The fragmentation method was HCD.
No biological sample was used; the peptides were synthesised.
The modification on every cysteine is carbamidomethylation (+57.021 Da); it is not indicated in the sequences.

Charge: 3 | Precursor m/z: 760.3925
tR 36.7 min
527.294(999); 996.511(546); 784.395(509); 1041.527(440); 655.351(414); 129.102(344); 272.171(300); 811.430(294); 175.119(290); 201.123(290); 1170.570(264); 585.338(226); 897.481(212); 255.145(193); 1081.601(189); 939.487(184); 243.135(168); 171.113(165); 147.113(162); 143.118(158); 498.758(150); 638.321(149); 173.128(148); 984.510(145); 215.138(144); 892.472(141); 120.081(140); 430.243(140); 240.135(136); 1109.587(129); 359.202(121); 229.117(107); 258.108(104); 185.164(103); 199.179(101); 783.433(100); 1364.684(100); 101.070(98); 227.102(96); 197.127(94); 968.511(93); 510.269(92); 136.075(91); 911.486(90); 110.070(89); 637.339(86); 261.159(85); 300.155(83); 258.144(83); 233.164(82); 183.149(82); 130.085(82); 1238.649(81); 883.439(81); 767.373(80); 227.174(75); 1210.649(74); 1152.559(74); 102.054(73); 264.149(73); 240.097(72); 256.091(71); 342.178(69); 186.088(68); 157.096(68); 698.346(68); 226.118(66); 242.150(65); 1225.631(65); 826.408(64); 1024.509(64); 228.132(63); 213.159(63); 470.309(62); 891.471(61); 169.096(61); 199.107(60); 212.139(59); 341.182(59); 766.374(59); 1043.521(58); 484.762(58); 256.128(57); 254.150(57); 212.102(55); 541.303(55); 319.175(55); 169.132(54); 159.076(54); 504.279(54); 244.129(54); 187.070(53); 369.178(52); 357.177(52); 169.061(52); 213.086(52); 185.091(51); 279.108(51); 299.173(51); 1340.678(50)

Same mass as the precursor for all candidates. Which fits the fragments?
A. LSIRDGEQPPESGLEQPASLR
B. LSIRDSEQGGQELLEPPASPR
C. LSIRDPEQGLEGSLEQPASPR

Choice C (LSIRDPEQGLEGSLEQPASPR).

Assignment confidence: confident
Annotation:
immonium Q	101.07
immonium E	102.05
internal-GL-28	143.12
internal-SP-28	157.10
internal-AS	159.08
internal-EG-18	169.06
internal-PA	169.10
internal-GL	171.11
a2	173.13
y1	175.12
internal-SP	185.09
internal-QG	186.09
internal-EG	187.07
internal-PE-28	199.11
b2	201.12
internal-DP	213.09
internal-LE-28	215.14
internal-QP	226.12
internal-PE	227.10
internal-EQ-18	240.10
internal-GSL-18	240.14
internal-LE	243.14
y2-17	255.15
internal-PAS	256.13
internal-EQ	258.11
internal-GSL	258.14
y5^2	264.15
y2	272.17
internal-QGL	299.17
internal-GLE	300.16
y6-18^2	319.18
y3-17	342.18
internal-GLEG	357.18
y3	359.20
y4	430.24
b4	470.31
b9^2	498.76
y5-17	510.27
y5	527.29
b5	585.34
y6-18	637.34
y6-17	638.32
y6	655.35
y7-17	767.37
a7	783.43
y7	784.40
b7	811.43
y8	897.48
b8	939.49
a9	968.51
y9	984.51
b9	996.51
y10-17	1024.51
y10	1041.53
a10	1081.60
b10	1109.59
y11-18	1152.56
y11	1170.57
b11	1238.65
y13	1340.68
b13-18	1364.68